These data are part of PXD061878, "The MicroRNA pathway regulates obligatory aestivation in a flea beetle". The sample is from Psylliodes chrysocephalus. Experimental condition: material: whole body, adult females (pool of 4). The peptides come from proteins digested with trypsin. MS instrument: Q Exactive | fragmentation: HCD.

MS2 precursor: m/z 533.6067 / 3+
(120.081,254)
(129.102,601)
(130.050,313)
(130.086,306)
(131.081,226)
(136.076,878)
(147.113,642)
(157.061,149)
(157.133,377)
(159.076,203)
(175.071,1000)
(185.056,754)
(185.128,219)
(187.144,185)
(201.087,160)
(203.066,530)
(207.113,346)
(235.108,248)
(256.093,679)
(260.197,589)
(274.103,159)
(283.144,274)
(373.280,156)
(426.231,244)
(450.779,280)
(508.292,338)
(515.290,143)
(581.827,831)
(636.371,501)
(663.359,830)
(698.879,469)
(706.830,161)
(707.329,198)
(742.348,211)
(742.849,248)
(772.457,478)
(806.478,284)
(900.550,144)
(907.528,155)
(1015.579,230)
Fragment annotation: 147.113 is y1, 260.197 is y2, 373.280 is y3, 187.144 is y3²⁺, 772.457 is y7, 900.550 is y8, 450.779 is y8²⁺, 1015.579 is y9, 508.292 is y9²⁺, 581.827 is y10²⁺, 663.359 is y11²⁺, 698.879 is y12²⁺, 203.066 is b2, 274.103 is b3, 129.102 is y1-H2O, 130.086 is y1-NH3, 185.056 is b2-H2O, 256.093 is b3-H2O, 175.071 is a2, 131.081 is internal SA-CO, 159.076 is internal SA, 207.113 is internal AY-CO, 235.108 is internal AY, 120.081 is Imm-F, 136.076 is Imm-Y
Hits:
1. DSAYFDKGENVIIK, 0.99
Molecular formula: C72H111N17O24
Theoretical neutral mass: 1597.7988 Da
Mass error: -0.3 ppm
Explained intensity: 76%
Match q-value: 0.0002
From protein: non-specific serine/threonine protein kinase (PSYICH_LOCUS4557, A0A9P0CR31)
Order not shown by the fragments: D1-S2, G8-V11